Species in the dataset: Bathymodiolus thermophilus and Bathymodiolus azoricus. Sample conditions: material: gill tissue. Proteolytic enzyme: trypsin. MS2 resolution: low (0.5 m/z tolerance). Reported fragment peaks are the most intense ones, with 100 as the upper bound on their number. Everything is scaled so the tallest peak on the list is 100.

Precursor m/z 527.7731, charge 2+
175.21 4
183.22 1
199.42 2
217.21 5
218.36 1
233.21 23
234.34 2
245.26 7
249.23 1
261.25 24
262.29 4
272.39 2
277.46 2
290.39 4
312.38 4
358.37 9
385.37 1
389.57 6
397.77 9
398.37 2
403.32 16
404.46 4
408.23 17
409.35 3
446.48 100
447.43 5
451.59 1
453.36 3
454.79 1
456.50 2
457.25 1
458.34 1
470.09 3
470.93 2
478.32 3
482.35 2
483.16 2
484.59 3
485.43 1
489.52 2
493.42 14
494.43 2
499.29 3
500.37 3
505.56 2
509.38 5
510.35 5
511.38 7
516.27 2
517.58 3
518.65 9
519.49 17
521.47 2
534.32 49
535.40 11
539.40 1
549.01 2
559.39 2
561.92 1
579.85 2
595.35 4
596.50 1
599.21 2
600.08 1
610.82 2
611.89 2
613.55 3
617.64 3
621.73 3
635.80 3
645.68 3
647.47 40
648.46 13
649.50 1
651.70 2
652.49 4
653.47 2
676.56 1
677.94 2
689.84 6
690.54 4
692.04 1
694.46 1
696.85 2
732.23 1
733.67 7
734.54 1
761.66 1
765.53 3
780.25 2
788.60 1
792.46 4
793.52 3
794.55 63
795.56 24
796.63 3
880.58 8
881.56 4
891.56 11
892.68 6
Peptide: YPFLMIDR, secure, 99%
Mods: none | Precursor error: -0.1 ppm | Intensity explained: 68% | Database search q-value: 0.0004 | Measured neutral mass: 1053.532 Da
Peak annotations: 175.21 [y1]; 233.21 [a2]; 261.25 [b2]; 290.39 [y2]; 397.77 [y6++]; 403.32 [y3]; 404.46 [y3 M+1]; 408.23 [b3]; 409.35 [b3 M+1]; 446.48 [y7++]; 493.42 [a4]; 516.27 [y4-H2O]; 518.65 [precursor-H2O++]; 534.32 [y4]; 535.40 [y4 M+1]; 647.47 [y5]; 648.46 [y5 M+1]; 652.49 [b5]; 653.47 [b5 M+1]; 765.53 [b6]; 794.55 [y6]; 795.56 [y6 M+1]; 880.58 [b7]; 881.56 [b7 M+1]; 891.56 [y7]; 892.68 [y7 M+1]